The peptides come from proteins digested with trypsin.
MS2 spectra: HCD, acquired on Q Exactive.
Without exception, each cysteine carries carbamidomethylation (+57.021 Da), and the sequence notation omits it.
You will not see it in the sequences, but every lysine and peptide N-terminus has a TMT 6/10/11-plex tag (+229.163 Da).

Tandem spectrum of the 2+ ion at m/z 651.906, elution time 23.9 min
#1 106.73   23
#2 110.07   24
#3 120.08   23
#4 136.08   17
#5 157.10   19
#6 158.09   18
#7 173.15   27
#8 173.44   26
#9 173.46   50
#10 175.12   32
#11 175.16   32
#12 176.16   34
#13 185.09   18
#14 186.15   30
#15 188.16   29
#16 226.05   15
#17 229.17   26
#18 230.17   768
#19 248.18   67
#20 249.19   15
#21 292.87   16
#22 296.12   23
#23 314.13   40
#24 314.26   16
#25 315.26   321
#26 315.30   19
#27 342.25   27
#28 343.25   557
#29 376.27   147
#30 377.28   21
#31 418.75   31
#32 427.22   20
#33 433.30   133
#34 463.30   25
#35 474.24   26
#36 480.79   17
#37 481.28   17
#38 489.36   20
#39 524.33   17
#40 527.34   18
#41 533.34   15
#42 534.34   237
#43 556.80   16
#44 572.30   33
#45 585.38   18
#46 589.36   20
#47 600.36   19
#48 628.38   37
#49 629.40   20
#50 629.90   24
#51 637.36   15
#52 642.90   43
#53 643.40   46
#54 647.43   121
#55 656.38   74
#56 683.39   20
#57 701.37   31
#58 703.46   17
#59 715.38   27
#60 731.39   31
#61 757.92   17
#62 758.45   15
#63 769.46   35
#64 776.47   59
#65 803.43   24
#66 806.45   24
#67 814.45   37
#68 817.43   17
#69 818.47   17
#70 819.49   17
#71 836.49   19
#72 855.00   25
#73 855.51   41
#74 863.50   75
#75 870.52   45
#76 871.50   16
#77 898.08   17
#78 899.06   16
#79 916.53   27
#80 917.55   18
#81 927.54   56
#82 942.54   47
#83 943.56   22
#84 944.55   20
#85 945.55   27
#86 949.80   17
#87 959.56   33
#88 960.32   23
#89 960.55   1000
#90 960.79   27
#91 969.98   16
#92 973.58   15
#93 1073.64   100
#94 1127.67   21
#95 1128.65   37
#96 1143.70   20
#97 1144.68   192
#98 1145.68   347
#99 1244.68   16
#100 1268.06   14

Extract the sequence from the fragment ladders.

Neutral mass 1301.797 Da (precursor m/z 651.906, 2+).

Beginning at water plus a proton (19.018), read the y ions from the C-terminus:
y1 376.27: +357.25 = K(+229.16)
y2 433.30: +57.03 = G
y3 534.34: +101.04 = T
y4 647.43: +113.09 = L/I
y5 776.47: +129.04 = E
y6 863.50: +87.03 = S
y7 960.55: +97.05 = P
The last y ion falls 342.25 short of MH+, which corresponds to L/I with the terminal +229.16

b ions, from the N-terminus, starting at a proton (1.007):
b1 343.25: +342.24 = L/I with the terminal +229.16
b3 527.34: +184.09 = maybe P + S; order not shown
b4 656.38: +129.04 = E
b5 769.46: +113.08 = L/I
b6 870.52: +101.06 = T
b7 927.54: +57.02 = G
Beyond the last b ion, up to the whole peptide (MH+, less water): 357.25 = K(+229.16)

The matching sequence is LPSEITGK, which has a calculated mass of 1301.796 Da. The mass differences alone cannot distinguish L from I.

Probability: 0.99
Ion assignments: 157.10 internal PS-CO, 185.09 internal PS, 230.17 whole tag, 296.12 internal PSE-H2O, 314.13 internal PSE, 315.26 a1, 343.25 b1, 376.27 y1, 427.22 internal PSEI, 433.30 y2, 480.79 y7++, 527.34 b3, 534.34 y3, 628.38 a4, 642.90 precursor-H2O++, 643.40 precursor-NH3++, 647.43 y4, 656.38 b4, 758.45 y5-H2O, 769.46 b5, 776.47 y5, 863.50 y6, 870.52 b6, 927.54 b7, 942.54 y7-H2O, 960.55 y7